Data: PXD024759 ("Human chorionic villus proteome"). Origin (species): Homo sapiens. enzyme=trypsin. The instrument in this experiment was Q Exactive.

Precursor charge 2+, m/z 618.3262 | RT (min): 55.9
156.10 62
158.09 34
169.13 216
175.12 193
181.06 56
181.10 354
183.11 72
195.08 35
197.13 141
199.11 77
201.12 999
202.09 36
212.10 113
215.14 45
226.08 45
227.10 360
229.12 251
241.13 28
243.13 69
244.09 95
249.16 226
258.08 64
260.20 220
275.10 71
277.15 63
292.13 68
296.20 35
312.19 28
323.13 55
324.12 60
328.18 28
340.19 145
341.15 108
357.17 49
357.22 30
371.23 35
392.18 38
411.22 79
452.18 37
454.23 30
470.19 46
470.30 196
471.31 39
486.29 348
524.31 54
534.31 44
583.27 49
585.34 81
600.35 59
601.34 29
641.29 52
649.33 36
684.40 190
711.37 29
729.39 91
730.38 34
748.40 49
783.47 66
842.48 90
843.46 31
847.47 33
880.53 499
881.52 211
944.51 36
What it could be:
1) YQPVVDLVM(ox)R (90%)
Modified residues: oxidation on M9 | Elemental formula: C55H90N14O16S | Bond coverage: 6 of 9 | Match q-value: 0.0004 | Source protein: Aromatase (CYP19A1, P11511) | Position in protein: 366-375
Fragment ions: 175.12: y1, 534.31: y4, 649.33: y5, 748.40: y6, 847.47: y7, 944.51: y8, 292.13: b2, 158.09: y1-NH3, 357.22: y3-CH4SO, 684.40: y6-CH4SO, 783.47: y7-CH4SO, 275.10: b2-NH3